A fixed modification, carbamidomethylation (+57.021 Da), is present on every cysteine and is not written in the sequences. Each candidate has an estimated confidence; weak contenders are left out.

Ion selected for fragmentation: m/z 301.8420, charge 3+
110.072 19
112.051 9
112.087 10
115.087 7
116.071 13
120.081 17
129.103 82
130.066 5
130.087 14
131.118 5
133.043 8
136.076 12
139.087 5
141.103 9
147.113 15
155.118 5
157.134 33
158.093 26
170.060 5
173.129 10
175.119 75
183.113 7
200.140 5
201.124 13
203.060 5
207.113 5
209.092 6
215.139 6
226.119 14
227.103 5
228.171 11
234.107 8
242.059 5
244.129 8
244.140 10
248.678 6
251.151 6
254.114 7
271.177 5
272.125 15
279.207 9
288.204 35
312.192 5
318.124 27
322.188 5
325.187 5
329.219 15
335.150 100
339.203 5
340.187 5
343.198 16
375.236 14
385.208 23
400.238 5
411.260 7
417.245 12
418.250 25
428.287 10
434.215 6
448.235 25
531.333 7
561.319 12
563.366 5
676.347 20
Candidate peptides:
1. VKDILCR (confidence 99%)
Formula: C38H70N12O11S
Precursor mass error: +3.8 ppm
Explained intensity: 38%
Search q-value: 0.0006
Species: Mus musculus
Observed mass: 902.504 Da
Annotated peaks:
335.150 → y2
175.119 → y1
318.124 → y2-NH3
158.093 → y1-NH3
448.235 → y3
676.347 → y5
343.198 → b3
226.119 → y5³⁺
561.319 → y4
228.171 → b2
112.087 → Imm-R-NH3
133.043 → Imm-C(cam)
325.187 → b3-H2O

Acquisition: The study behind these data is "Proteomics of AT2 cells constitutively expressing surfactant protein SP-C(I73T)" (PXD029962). The biological material was derived from Mus musculus. Sample conditions: strain: C57BL/6J; material: isolated lung alveolar type 2 cells; genotype: Sftpc I73T knock-in with Emc3 deletion in AT2 cells (I73T/CreERT;Emc3 flox/flox). The proteins underwent trypsin digestion. The spectra come from Q Exactive HF, and fragmentation was by HCD.